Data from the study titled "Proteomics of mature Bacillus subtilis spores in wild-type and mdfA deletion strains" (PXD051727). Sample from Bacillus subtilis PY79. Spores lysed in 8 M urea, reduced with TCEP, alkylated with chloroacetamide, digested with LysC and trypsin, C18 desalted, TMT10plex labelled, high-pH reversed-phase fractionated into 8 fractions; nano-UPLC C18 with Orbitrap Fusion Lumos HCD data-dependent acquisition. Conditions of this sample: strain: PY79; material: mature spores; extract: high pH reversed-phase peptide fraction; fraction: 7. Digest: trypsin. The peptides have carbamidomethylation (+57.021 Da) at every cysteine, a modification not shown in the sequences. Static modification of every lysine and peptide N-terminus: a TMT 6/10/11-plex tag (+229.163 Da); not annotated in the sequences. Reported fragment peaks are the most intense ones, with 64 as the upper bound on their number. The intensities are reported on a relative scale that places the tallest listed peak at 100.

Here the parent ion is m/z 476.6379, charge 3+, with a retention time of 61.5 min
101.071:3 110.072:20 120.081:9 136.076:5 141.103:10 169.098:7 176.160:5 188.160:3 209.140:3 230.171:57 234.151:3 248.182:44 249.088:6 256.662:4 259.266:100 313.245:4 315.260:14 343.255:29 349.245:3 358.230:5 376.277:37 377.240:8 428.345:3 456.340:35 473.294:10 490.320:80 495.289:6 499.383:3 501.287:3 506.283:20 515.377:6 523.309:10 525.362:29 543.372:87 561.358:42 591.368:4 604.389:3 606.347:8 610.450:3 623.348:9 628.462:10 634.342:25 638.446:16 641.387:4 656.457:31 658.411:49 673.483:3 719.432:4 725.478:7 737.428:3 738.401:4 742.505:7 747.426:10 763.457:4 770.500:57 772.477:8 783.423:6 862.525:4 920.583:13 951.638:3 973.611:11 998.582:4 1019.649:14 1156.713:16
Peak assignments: 376.277: y1 +K; 490.320: y2 +N; 561.358: y3 +A; 658.411: y4 +P; 343.255: b1 +I; 456.340: b2 +I; 543.372: b3 +S; 656.457: b4 +I; 770.500: b5 +N; 473.294: y2-17; 641.387: y4-17; 525.362: b3-18; 638.446: b4-18; 920.583: b7-18; 315.260: a1; 428.345: a2; 515.377: a3; 628.462: a4; 742.505: a5; 141.103: internal PA-28; 169.098: internal PA; 230.171: tag ion
Proposed sequence: IISINPANK
Confidence in the match: very high, 99%
Mass error: +0.4 ppm
Backbone bonds with an ion: 8 of 8
Protein: 1-pyrroline-5-carboxylate dehydrogenase (rocA, P39634)
Location: 52-60
Taxon: Bacillus subtilis
Observed mass: 1426.892 Da